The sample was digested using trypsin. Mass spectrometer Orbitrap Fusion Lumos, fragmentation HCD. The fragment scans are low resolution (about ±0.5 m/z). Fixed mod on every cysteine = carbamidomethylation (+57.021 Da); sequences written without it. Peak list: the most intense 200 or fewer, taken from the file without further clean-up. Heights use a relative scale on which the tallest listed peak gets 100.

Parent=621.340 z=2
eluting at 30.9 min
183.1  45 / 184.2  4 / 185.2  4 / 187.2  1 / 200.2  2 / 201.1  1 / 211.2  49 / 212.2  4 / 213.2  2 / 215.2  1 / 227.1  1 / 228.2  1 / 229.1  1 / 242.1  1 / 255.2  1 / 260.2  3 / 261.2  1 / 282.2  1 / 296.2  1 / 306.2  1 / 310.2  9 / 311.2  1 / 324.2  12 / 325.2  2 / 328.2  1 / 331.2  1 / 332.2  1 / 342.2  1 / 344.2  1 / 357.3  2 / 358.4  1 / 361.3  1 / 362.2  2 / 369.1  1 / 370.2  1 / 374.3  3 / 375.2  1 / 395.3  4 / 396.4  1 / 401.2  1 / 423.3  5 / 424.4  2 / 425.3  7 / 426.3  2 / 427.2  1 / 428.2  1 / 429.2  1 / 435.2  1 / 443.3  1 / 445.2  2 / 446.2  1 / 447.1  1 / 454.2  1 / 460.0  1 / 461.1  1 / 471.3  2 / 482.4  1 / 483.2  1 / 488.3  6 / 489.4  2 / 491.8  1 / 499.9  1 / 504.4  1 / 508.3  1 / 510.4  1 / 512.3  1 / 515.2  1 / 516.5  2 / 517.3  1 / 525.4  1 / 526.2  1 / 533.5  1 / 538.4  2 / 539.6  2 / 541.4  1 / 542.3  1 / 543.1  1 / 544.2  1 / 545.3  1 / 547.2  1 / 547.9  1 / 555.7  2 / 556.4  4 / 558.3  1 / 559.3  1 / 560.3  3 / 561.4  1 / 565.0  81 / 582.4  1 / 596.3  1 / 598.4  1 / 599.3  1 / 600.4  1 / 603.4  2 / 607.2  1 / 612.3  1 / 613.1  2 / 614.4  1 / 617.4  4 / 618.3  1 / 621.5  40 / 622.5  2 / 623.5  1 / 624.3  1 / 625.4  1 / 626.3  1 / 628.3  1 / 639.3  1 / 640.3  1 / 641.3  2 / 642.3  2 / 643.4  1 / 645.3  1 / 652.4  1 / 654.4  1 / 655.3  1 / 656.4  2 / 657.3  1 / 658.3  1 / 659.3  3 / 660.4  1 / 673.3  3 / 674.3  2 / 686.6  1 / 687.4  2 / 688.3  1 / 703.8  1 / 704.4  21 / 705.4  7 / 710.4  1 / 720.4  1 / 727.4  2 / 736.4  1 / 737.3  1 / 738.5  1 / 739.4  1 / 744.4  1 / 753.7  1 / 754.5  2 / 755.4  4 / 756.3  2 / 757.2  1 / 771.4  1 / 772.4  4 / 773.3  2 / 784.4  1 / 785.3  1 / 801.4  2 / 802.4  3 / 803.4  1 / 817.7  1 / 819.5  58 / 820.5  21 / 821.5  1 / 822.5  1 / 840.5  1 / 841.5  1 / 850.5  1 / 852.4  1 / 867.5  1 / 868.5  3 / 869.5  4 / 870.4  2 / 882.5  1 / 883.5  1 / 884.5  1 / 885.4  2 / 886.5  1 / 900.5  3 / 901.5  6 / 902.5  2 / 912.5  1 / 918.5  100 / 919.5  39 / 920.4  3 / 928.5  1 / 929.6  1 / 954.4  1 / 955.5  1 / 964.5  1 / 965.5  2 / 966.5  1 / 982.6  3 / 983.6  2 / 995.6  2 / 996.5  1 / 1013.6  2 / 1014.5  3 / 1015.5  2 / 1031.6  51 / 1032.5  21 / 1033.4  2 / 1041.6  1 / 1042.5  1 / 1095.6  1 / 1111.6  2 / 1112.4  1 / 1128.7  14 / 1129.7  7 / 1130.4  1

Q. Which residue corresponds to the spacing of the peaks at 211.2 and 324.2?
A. A residue mass of 113.1, that of leucine or isoleucine (L/I), matches the observed gap of 113.0.

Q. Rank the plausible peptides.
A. LPIVDSENNLK
Confidence: almost certain

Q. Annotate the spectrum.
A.
- a2, 183.1
- b2, 211.2
- y2, 260.2
- b3, 324.2
- y3, 374.3
- y3 isotope, 375.2
- a4, 395.3
- b4, 423.3
- b4 isotope, 424.4
- y4-NH3, 471.3
- y4, 488.3
- y4 isotope, 489.4
- b5, 538.4
- y10^2, 565.0
- y5, 617.4
- y5 isotope, 618.3
- y6, 704.4
- y6 isotope, 705.4
- b7, 754.5
- y7-H2O, 801.4
- y7-NH3, 802.4
- y7-NH3 isotope, 803.4
- y7, 819.5
- y7 isotope, 820.5
- b8, 868.5
- y8-H2O, 900.5
- y8-NH3, 901.5
- y8-NH3 isotope, 902.5
- y8, 918.5
- y8 isotope, 919.5
- b9-NH3, 965.5
- b9-NH3 isotope, 966.5
- b9, 982.6
- b9 isotope, 983.6
- y9-H2O, 1013.6
- y9-NH3, 1014.5
- y9-NH3 isotope, 1015.5
- y9, 1031.6
- y9 isotope, 1032.5
- y10, 1128.7
- y10 isotope, 1129.7

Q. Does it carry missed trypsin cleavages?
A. The peptide contains none.